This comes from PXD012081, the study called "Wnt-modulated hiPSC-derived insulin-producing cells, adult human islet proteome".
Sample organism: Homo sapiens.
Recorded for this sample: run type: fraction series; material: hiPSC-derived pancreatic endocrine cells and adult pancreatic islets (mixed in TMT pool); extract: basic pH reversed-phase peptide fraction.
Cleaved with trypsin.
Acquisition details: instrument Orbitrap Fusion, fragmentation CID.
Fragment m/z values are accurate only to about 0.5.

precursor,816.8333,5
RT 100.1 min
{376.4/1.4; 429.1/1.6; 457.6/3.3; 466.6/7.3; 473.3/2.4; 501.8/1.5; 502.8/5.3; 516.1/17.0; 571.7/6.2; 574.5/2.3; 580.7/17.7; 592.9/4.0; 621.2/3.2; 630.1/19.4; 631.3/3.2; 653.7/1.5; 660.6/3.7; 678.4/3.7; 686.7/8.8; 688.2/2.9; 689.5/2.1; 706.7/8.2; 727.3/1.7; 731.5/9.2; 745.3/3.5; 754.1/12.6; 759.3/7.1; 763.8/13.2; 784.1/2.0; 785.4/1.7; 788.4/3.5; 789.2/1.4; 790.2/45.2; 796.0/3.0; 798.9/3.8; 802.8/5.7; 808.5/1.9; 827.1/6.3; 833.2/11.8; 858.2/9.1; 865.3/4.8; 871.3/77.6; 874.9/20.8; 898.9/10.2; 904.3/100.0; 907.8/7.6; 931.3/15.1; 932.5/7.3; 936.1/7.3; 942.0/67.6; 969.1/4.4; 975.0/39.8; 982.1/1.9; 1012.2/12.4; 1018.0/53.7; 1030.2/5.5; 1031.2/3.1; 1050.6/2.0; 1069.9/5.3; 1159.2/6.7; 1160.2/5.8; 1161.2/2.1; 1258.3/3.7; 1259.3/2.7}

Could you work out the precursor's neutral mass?
That works out to 4079.130 Da: (m/z − 1.00728) × 5.

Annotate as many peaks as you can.
790.2 = y14^3+, 833.2 = y15^3+ +E, 871.3 = y16^3+ +N, 904.3 = y17^3+ +V, 942.0 = y18^3+ +L, 975.0 = y19^3+ +V, 1018.0 = y20^3+ +E, 473.3 = b2 +(+229.16)-NE, 688.2 = b5 +TGG, 745.3 = b6 +G, 931.3 = b8 +EG, 630.1 = b11^2+ +VEV, 932.5 = b8 13C

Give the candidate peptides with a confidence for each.
* (+229.16)-NETGGGEGVEVLVNEPYEK(+229.16)DGEK(+229.16)GQYTHK(+229.16) - 0.99

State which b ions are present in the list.
b2, b5, b6, b8 and b11.

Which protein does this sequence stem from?
Phosphatidylinositol transfer protein alpha isoform (PITPNA, Q00169), residues 32 to 60.

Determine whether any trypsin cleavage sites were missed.
Missed after K19 and K23; count 2.

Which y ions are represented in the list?
y14, y15, y16, y17, y18, y19 and y20.